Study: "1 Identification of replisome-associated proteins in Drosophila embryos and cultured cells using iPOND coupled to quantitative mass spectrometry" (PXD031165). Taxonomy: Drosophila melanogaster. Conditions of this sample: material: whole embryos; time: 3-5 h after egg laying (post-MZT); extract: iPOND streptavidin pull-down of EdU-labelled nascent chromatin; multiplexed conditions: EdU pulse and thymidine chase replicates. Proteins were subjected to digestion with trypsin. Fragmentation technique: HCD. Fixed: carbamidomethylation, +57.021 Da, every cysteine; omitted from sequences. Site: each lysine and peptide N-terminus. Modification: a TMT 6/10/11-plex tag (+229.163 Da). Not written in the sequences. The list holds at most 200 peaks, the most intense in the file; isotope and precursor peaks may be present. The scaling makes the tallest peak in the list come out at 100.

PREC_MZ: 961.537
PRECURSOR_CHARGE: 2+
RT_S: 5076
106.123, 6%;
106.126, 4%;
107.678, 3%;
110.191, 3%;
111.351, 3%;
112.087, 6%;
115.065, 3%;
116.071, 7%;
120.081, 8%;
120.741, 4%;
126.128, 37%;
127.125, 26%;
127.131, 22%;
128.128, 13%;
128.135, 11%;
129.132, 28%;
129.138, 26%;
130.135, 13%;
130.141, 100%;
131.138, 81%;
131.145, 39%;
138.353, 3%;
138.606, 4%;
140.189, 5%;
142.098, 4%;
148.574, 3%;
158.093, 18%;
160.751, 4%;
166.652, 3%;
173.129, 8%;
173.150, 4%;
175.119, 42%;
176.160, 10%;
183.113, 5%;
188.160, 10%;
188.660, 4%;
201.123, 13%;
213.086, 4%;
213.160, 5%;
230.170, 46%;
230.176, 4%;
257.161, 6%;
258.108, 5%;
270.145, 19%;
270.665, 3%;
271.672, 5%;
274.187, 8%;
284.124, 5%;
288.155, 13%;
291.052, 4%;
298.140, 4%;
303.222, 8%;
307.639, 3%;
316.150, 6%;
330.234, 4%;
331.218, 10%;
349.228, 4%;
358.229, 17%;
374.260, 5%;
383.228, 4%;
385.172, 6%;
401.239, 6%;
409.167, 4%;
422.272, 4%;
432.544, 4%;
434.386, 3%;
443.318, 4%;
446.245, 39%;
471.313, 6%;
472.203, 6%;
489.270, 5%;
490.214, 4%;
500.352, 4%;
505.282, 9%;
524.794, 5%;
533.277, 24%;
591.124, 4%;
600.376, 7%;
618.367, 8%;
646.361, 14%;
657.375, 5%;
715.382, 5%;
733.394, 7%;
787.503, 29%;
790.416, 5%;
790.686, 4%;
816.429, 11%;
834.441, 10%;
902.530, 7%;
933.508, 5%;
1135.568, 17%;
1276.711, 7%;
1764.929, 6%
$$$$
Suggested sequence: TDSISTVSDISSIIVR
Confidence: near certain
Modifications: only the fixed ones
Theoretical neutral mass: 1921.0571 Da
Intensity explained: 77%
Backbone bonds with an ion: 12 of 15
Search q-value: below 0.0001
Source protein: Small ovary, isoform A (sov, Q9W3W6)
Location: 1327-1342
Organism: Drosophila melanogaster
Neutral mass: 1921.059 Da
Fragment matches:
112.087 immonium R-17
126.128 reporter
127.125 reporter
127.131 reporter
128.128 reporter
128.135 reporter
129.132 reporter
129.138 reporter
130.135 reporter
130.141 reporter
131.138 reporter
131.145 reporter
158.093 y1-17
173.129 int SI-28
175.119 y1
183.113 int SI-18
201.123 int SI
213.160 int IV
230.170 intact tag
257.161 y2-17
270.145 int SIS-18
274.187 y2
288.155 int SIS
298.140 int DSI-18
303.222 a1
316.150 int DSI
331.218 b1
401.239 int ISTV
446.245 b2
500.352 y4
505.282 a3
533.277 b3
618.367 a4
646.361 b4
715.382 b5-18
733.394 b5
787.503 y7
816.429 b6-18
834.441 b6
902.530 y8
933.508 b7
1135.568 b9
1276.711 y12